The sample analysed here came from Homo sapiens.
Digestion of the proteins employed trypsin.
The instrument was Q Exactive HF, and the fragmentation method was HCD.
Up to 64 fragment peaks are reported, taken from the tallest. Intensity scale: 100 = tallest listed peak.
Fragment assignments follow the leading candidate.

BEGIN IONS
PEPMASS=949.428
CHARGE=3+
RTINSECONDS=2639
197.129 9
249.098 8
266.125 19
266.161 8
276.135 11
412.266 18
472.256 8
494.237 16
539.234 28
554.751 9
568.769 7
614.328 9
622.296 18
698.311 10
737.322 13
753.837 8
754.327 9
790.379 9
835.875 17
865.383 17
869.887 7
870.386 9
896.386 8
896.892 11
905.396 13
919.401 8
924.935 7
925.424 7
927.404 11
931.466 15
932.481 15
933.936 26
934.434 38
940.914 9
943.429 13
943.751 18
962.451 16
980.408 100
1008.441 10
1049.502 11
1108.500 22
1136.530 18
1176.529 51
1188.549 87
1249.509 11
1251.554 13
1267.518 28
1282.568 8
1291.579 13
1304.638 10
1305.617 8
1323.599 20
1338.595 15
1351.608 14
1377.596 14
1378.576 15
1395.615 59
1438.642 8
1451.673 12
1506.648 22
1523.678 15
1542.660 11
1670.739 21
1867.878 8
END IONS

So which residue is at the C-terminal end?
Lysine, i.e. K.

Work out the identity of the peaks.
197.129 internal PV
249.098 b2-NH3
266.125 b2
266.161 internal HK
276.135 internal FQ
412.266 y3
472.256 internal PVFQ
494.237 b4
539.234 b9²⁺
568.769 y10²⁺
614.328 y5
622.296 b5
698.311 y13²⁺
737.322 b6
835.875 y15²⁺
865.383 b7
924.935 y17-H2O²⁺
925.424 y17-NH3²⁺
933.936 y17²⁺
934.434 y17²⁺ 13C
943.429 precursor-H2O³⁺
943.751 precursor-NH3³⁺
980.408 b8
1049.502 y9
1136.530 y10
1176.529 b10
1251.554 y11
1282.568 y23-NH3²⁺
1323.599 b11
1338.595 y12
1377.596 y13-H2O
1378.576 y13-NH3
1395.615 y13
1506.648 y14-NH3
1523.678 y14
1670.739 y15

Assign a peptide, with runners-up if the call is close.
HQEVQDQDPVFQGSDSSGYQSDHKK, probability 99%

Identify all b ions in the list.
b2, b4, b5, b6, b7, b8, b9, b10 and b11.

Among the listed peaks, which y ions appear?
y3, y5, y9, y10, y11, y12, y13, y14, y15 and y17.